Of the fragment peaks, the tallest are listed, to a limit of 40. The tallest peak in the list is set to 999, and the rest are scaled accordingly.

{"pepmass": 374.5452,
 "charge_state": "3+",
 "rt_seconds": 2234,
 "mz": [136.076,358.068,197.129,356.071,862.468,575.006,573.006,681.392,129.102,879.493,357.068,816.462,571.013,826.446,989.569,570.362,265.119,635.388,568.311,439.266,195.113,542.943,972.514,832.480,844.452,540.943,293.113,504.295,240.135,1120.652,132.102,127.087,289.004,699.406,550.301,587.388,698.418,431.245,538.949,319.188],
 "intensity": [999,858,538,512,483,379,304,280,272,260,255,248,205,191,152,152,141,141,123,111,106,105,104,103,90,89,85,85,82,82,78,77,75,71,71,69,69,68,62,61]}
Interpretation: ELYEKKAQL
Match confidence: 98%
Modifications: none; Formula: C51H84N12O16; Monoisotopic mass: 1120.6128 Da; Explained intensity: 30%; Organism: Homo sapiens; Order taken from the database: E1-L2, Y3-E4, K5-A7
Interpreted peaks: y_1 at 132.102; y_5 at 587.388; y_7 at 879.493; b_7 at 862.468; y_5-NH3 at 570.362; y_6-H2O at 698.418; y_6-NH3 at 699.406; y_7-H2O²⁺ at 431.245; b_7-H2O at 844.452; b_8-H2O at 972.514; imm Y at 136.076

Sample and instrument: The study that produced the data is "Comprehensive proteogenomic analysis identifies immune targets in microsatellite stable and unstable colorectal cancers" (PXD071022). The sample derives from Homo sapiens. Was there a digestion step? No, the peptides were measured without protease treatment. Analysis was carried out on Orbitrap Ascend.